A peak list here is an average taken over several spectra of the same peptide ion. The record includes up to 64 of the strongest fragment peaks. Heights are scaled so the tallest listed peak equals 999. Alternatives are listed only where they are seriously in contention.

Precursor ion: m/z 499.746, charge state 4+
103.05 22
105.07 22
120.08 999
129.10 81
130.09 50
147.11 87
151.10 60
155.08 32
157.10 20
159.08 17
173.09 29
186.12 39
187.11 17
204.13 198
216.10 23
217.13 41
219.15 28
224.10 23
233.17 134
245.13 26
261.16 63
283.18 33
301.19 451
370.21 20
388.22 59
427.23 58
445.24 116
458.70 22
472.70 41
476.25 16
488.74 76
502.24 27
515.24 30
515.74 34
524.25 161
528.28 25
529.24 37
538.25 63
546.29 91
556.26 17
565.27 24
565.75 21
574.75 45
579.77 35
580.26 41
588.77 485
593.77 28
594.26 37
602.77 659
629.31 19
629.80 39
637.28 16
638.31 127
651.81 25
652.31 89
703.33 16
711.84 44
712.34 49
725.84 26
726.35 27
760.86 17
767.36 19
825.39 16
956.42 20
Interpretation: FLSQPFFVAEVFTGSPGK with a potassium ion in place of a proton (+37.956 Da); the site is not settled
How sure: 0.99
Protein match: ATP synthase subunit beta (atpD, P0ABB4) | Protein positions: 400-417
Fragment assignments: 147.11 is y1, 204.13 is y2, 301.19 is y3, 151.10 is y3++, 388.22 is y4, 445.24 is y5, 546.29 is y6, 515.74 is y10++, 565.27 is y11++, 712.34 is y13++, 760.86 is y14++, 261.16 is b2, 476.25 is b4, 129.10 is y1-H2O, 130.09 is y1-NH3, 186.12 is y2-H2O, 187.11 is y2-NH3, 283.18 is y3-H2O, 370.21 is y4-H2O, 427.23 is y5-H2O, 528.28 is y6-H2O, 629.80 is y12-H2O++, 233.17 is a2, 155.08 is internal PG, 159.08 is internal TG, 216.10 is internal SQ, 217.13 is internal PF-CO, 245.13 is internal PF, 120.08 is imm(F)

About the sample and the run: Material from Escherichia coli was analysed. The data were collected using HCD fragmentation.